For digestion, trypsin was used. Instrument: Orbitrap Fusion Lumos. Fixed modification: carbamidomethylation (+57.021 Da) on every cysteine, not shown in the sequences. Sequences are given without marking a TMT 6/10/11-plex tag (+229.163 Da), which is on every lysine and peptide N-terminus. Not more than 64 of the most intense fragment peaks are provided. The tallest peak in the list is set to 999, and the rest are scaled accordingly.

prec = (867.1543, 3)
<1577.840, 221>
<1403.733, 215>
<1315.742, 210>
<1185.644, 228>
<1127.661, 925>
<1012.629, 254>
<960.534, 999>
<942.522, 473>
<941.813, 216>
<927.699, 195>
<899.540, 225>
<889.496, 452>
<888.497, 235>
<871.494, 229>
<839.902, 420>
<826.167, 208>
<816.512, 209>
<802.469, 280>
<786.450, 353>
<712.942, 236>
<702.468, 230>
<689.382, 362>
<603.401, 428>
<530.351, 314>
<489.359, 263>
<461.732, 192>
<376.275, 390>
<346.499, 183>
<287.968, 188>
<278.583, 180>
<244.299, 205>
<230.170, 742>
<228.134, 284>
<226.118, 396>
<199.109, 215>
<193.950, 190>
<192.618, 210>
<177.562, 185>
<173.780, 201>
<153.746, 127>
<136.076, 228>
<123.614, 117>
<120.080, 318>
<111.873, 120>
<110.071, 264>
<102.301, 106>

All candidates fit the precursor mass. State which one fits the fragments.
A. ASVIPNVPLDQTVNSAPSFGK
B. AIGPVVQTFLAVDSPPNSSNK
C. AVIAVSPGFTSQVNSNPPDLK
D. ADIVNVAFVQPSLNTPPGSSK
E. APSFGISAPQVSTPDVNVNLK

APSFGISAPQVSTPDVNVNLK, choice E. Looking at matched b and y ions, we get 1 for A, 1 for B, 2 for C, 1 for D and 12 for E.

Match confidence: 0.99
Annotated peaks: 376.275 y1; 489.359 y2; 603.401 y3; 702.468 y4; 816.512 y5; 1127.661 y8; 1315.742 y10; 689.382 b5; 802.469 b6; 889.496 b7; 960.534 b8; 1185.644 b10; 871.494 b7-H2O; 942.522 b8-H2O; 199.109 TP internal; 226.118 PQ internal; 228.134 QV internal; 120.080 imm(F); 230.170 tag ion